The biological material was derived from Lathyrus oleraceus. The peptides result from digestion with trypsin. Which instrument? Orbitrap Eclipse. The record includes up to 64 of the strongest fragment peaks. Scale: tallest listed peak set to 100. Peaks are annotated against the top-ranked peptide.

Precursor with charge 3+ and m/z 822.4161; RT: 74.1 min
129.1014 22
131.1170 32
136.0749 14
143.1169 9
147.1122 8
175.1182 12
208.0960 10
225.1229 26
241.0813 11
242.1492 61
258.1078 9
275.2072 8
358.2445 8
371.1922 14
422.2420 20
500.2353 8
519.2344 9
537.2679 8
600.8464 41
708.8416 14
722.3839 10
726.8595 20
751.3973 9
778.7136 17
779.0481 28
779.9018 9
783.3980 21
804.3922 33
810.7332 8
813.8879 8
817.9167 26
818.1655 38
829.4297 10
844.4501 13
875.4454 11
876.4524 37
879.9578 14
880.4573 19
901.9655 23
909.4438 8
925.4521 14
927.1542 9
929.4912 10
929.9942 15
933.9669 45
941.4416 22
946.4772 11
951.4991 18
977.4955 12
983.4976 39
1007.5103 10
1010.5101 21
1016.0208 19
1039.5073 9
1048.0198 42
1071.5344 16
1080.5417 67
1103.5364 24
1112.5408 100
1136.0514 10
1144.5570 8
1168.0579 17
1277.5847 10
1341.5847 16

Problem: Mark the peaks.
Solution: {"y1 +K": 147.1122, "y2 +K": 275.2072, "y3 +M[Oxidation]": 422.2420, "y4 +D": 537.2679, "y8": 977.4955, "y12^2": 726.8595, "y13^2 +L": 783.3980, "y15^2 +SV": 876.4524, "y16^2 +D": 933.9669, "y17^2 +V": 983.4976, "y18^2 +E": 1048.0198, "y19^2 +E": 1112.5408, "b2 +LQ": 242.1492, "b3 +E": 371.1922, "b4 +E": 500.2353, "y1-H2O": 129.1014, "y3-CH4SO": 358.2445, "y13-CH4SO^2": 751.3973, "y15-CH4SO^2": 844.4501, "y16-CH4SO^2": 901.9655, "y16-NH3^2": 925.4521, "y17-CH4SO^2": 951.4991, "y18-CH4SO^2": 1016.0208, "y18-NH3^2": 1039.5073, "y19-CH4SO^2": 1080.5417, "y19-H2O^2": 1103.5364, "y20-NH3^2": 1168.0579, "b2-NH3": 225.1229, "internal QE": 258.1078}

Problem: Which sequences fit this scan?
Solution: LQEEVDSVLGDRFPTIEDM[Oxidation]KK, 0.99

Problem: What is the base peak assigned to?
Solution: m/z 1112.5408: y19^2, the last 19 residues (EEVDSVLGDRFPTIEDMKK), charge 2+.

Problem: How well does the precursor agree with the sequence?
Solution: The calculated m/z is 822.4125, so the error is +4.4 ppm.

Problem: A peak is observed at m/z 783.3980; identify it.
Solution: The annotation at m/z 783.3980 is y13^2, which stands for the last 13 residues (LGDRFPTIEDMKK), charge 2+.

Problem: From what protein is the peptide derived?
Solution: Protein LUTEIN DEFICIENT 5, chloroplastic (KIW84_033458, A0A9D4XWY2, Pisum sativum), residues 427 to 447.